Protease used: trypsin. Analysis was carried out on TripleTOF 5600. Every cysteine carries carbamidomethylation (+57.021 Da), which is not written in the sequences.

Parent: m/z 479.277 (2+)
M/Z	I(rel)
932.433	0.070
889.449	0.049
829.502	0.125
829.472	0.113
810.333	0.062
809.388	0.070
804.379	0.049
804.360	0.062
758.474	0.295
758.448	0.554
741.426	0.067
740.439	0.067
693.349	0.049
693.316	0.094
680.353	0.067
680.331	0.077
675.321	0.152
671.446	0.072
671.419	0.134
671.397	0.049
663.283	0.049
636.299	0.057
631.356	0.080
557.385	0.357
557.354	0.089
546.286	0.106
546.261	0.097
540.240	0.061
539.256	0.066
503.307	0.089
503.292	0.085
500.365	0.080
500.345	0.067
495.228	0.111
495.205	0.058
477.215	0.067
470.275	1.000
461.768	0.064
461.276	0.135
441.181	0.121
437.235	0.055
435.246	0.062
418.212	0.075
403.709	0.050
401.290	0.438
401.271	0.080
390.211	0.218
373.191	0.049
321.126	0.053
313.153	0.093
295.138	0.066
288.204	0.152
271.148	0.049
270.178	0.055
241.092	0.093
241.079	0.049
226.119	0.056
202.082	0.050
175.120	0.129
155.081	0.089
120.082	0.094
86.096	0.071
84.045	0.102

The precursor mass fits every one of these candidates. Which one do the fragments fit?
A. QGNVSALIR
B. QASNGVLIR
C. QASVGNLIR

The answer is B. Matched b and y ions stand at 4 for A, 8 for B and 6 for C.

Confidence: 99%
Peak labels:
y1+ 175.120
y2+ 288.204
y3+ 401.290
y4+ 500.365
y5+ 557.385
y6+ 671.419
y7+ 758.448
y8+ 829.502
y7-H2O+ 740.439
y7-NH3+ 741.426
b5-NH3+ 441.181
b6-H2O+ 539.256
b6-NH3+ 540.240
precursor-H2O++ 470.275
int. SN 202.082
imm. Q-NH3 84.045
imm. L/I 86.096